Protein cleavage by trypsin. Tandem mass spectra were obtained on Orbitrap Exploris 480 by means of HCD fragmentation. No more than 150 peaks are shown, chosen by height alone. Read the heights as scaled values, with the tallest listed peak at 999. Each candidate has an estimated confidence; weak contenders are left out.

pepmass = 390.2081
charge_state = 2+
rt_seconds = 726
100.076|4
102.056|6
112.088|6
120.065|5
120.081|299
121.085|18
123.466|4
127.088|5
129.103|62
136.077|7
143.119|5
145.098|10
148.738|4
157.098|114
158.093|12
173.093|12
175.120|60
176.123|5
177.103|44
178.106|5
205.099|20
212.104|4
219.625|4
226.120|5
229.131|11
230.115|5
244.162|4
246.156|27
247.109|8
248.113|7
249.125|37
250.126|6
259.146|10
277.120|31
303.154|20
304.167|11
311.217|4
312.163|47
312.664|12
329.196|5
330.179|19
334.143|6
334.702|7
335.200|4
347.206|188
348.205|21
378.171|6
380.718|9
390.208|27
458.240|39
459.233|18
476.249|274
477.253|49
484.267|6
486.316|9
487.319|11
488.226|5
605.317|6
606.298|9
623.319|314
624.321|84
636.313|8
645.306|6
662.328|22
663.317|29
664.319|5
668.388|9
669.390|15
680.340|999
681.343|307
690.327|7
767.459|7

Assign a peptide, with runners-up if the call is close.
VGFETAR (confident)

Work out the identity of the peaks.
175.120 (y1), 246.156 (y2), 347.206 (y3), 476.249 (y4), 623.319 (y5), 312.163 (y5^2), 680.340 (y6), 157.098 (b2), 304.167 (b3), 158.093 (y1-NH3), 229.131 (y2-NH3), 329.196 (y3-H2O), 330.179 (y3-NH3), 458.240 (y4-H2O), 230.115 (y4-NH3^2), 606.298 (y5-NH3), 303.154 (y5-H2O^2), 662.328 (y6-H2O), 663.317 (y6-NH3), 129.103 (a2), 390.208 (precursor^2), 145.098 (int(TA-CO)), 173.093 (int(TA)), 177.103 (int(GF-CO)), 205.099 (int(GF)), 249.125 (int(FE-CO)), 277.120 (int(FE)), 334.143 (int(GFE)), 378.171 (int(FET)), 102.056 (imm. E), 112.088 (imm. R-NH3), 120.081 (imm. F), 121.085 (imm. F iso1), 176.123 (y1 iso1), 178.106 (int(GF-CO) iso1), 250.126 (int(FE-CO) iso1), 312.664 (y5^2 iso1), 477.253 (y4 iso1), 624.321 (y5 iso1), 664.319 (y6-NH3 iso1), 681.343 (y6 iso1)

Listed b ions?
b2 and b3.

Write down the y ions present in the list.
y1, y2, y3, y4, y5 and y6.